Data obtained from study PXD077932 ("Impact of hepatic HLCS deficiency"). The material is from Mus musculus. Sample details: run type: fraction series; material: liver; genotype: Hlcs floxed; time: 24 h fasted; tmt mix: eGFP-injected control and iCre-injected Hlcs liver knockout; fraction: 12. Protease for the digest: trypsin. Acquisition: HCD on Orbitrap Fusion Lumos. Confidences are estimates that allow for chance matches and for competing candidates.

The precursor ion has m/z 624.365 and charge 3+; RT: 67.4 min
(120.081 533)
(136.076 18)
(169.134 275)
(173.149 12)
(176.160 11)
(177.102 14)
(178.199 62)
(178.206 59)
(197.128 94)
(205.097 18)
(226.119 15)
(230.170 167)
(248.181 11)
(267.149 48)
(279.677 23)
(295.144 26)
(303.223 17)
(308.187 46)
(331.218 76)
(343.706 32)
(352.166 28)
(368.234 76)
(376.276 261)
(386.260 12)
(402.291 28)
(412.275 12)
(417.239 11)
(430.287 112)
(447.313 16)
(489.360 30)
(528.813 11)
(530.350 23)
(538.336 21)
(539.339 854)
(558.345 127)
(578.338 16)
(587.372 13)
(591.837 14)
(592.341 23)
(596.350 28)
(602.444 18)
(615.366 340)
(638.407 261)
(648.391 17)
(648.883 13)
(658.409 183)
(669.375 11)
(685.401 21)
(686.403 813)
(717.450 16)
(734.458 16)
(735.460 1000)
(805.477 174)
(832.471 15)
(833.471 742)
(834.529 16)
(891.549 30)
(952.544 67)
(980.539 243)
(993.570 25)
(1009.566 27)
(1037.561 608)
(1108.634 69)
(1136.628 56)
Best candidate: (tmt)-TVQGAFFGVPVYK(tmt)
Reliability: near certain, 99%
Alternative assignments: none close
Modified residues: a TMT 6/10/11-plex tag on the N-terminus and a TMT 6/10/11-plex tag on K13
Chemical formula: C85[13C]8H141N17[15N]2O21
Monoisotopic mass: 1870.0759 Da
Intensity explained: 93%
Bond coverage: 12 of 12
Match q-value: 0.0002
Organism: Mus musculus
Fragment ions: immonium F (120.081); immonium Y (136.076); int(VP-CO) (169.134); int(FG-CO) (177.102); int(VP) (197.128); int(FG) (205.097); cleaved tag (230.170); int(FF-CO) (267.149); int(FF) (295.144); a_1 (303.223); b_1 (331.218); int(FFG) (352.166); y_4^2 (368.234); y_1 (376.276); a_2 (402.291); b_2-H2O (412.275); b_2 (430.287); a_3 (530.350); y_2 (539.339); b_3 (558.345); a_4 (587.372); b_4 (615.366); y_3 (638.407); a_5 (658.409); b_5-NH3 (669.375); b_5 (686.403); y_4-H2O (717.450); y_4 (735.460); a_6 (805.477); b_6 (833.471); y_5 (834.529); y_6 (891.549); a_7 (952.544); b_7 (980.539); a_8 (1009.566); b_8 (1037.561); a_9 (1108.634); b_9 (1136.628)